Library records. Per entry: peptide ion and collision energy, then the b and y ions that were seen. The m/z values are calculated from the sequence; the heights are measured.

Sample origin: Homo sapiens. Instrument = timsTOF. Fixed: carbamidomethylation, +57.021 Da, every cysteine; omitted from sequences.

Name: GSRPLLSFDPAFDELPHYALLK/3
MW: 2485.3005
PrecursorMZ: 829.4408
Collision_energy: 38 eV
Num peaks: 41
301.162 154 b(3)
373.281 183 y(3)
421.250 418 y(7)++
444.318 254 y(4)
477.792 523 y(8)++
487.259 999 b(9)++
511.299 318 b(5)
535.785 382 b(10)++
542.313 373 y(9)++
571.304 308 b(11)++
599.827 350 y(10)++
607.381 334 y(5)
624.383 363 b(6)
644.838 565 b(12)++
673.361 193 y(11)++
702.351 357 b(13)++
711.415 353 b(7)
744.440 247 y(6)
757.406 302 y(13)++
766.873 260 b(14)++
814.920 405 y(14)++
823.415 360 b(15)++
841.493 614 y(7)
858.483 344 b(8)
888.454 238 y(15)++
940.471 379 b(17)++
954.577 257 y(8)
973.510 299 b(9)
1083.620 145 y(9)
1093.580 308 y(19)++
1114.063 334 b(20)++
1141.600 328 b(11)
1170.605 344 b(21)++
1171.631 308 y(20)++
1198.647 125 y(10)
1288.668 109 b(12)
1345.715 173 y(11)
1403.695 180 b(13)
1513.805 161 y(13)
1532.738 241 b(14)
1645.822 100 b(15)

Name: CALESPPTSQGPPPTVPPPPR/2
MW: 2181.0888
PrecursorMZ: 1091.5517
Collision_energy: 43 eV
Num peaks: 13
345.159 767 b(3)
466.277 767 y(4)
561.234 999 b(5)
563.330 776 y(5)
658.286 749 b(6)
943.419 874 b(9)
957.552 990 y(9)
1054.604 294 y(10)
1071.478 419 b(10)
1111.626 642 y(11)
1225.552 464 b(12)
1619.773 259 b(16)
1621.870 259 y(16)

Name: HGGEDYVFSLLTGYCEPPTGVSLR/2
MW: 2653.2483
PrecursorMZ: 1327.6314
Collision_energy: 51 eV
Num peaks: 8
496.179 669 b(5)
531.325 382 y(5)
758.310 999 b(7)
826.478 764 y(8)
905.379 391 b(8)
1115.551 513 y(10)
1218.579 304 b(11)
1662.852 573 y(15)

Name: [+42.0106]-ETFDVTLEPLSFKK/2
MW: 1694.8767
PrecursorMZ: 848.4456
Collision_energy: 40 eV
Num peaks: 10
273.108 622 b(2)
535.203 377 b(4)
634.272 377 b(5)
719.445 817 y(6)
735.320 339 b(6)
848.404 999 b(7)
848.488 163 y(7)
961.572 302 y(8)
977.446 609 b(8)
1062.619 390 y(9)

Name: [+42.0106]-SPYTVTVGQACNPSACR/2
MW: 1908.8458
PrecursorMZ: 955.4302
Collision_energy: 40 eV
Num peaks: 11
590.282 515 b(5)
691.330 957 b(6)
704.314 999 y(6)
790.398 757 b(7)
847.420 957 b(8)
864.345 463 y(7)
935.382 852 y(8)
1046.515 883 b(10)
1063.441 652 y(9)
1120.462 620 y(10)
1320.578 452 y(12)

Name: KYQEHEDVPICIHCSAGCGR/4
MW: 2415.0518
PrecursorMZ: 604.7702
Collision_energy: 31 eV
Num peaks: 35
343.666 246 b(5)++
392.171 102 y(3)
408.188 213 b(6)++
449.193 213 y(4)
452.679 526 y(8)++
465.701 200 b(7)++
509.221 268 y(9)++
515.235 411 b(8)++
520.230 227 y(5)
549.267 79 b(4)
563.762 171 b(9)++
589.237 164 y(10)++
607.262 154 y(6)
620.304 219 b(10)++
645.779 343 y(11)++
686.326 63 b(5)
694.305 999 y(12)++
700.319 55 b(11)++
743.839 203 y(13)++
767.292 348 y(7)
801.353 109 y(14)++
815.368 82 b(6)
825.391 67 b(13)++
865.874 172 y(15)++
904.351 266 y(8)
930.395 50 b(7)
934.403 87 y(16)++
984.441 128 b(16)++
998.925 172 y(17)++
1012.951 174 b(17)++
1017.435 51 y(9)
1029.464 92 b(8)
1177.466 114 y(10)
1239.600 46 b(10)
1387.603 97 y(12)

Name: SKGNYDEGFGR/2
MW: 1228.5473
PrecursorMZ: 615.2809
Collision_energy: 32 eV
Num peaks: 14
216.134 378 b(2)
273.156 251 b(3)
387.199 403 b(4)
436.230 596 y(4)
550.262 127 b(5)
565.273 618 y(5)
665.289 334 b(6)
680.300 381 y(6)
794.332 243 b(7)
843.363 541 y(7)
851.353 233 b(8)
957.406 483 y(8)
998.421 225 b(9)
1014.428 999 y(9)

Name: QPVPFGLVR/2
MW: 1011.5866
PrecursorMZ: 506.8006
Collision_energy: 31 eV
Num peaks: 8
274.187 238 y(2)
325.187 116 b(3)
387.271 215 y(3)
444.293 315 y(4)
591.361 999 y(5)
688.414 703 y(6)
787.482 299 y(7)
884.535 363 y(8)